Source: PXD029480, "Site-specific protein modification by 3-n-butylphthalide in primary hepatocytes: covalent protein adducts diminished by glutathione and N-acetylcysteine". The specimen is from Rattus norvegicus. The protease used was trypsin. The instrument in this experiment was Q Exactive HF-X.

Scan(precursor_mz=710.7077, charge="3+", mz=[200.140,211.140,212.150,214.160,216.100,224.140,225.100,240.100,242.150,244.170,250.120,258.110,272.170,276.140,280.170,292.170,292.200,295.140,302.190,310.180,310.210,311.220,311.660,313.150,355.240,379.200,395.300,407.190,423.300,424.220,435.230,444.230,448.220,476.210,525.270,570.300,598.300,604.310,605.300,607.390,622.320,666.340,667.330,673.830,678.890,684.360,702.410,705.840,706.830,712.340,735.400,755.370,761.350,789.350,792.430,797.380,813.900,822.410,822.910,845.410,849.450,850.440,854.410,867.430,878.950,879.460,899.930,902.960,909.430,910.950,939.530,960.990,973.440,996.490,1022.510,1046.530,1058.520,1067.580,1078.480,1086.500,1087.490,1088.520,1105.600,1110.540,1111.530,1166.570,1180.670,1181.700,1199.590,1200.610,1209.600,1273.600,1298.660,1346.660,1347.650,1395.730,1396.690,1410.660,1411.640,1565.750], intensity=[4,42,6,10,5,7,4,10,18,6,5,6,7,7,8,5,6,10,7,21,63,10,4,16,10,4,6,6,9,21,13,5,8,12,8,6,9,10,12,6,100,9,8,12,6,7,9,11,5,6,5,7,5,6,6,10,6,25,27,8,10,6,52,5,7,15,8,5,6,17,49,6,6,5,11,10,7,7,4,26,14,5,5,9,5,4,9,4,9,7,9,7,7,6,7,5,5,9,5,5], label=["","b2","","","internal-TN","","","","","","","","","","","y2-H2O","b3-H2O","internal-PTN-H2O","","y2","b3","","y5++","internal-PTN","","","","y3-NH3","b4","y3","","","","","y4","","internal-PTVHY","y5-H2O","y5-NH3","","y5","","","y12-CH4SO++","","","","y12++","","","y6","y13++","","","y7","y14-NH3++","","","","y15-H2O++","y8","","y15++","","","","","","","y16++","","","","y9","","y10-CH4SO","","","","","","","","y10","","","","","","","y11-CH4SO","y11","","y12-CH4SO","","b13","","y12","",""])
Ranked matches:
  IPVLPTVHYNM[+15.9949]GGIPTNYK (confidence 0.99)
Modifications: oxidation on M11
Molecular formula: C98H152N24O27S
Calculated mass: 2129.0979 Da
Precursor error: +1.6 ppm
Intensity explained: 49%
Bond coverage: 15 of 18
Source protein: Succinate dehydrogenase [ubiquinone] flavoprotein subunit, mitochondrial (Sdha, Q920L2)
Position in protein: 392-410
Species: Rattus norvegicus
Cleavage: one end was not made by the enzyme
Order not fixed by the main ion series: I1-P2, P5-T6, Y18-K19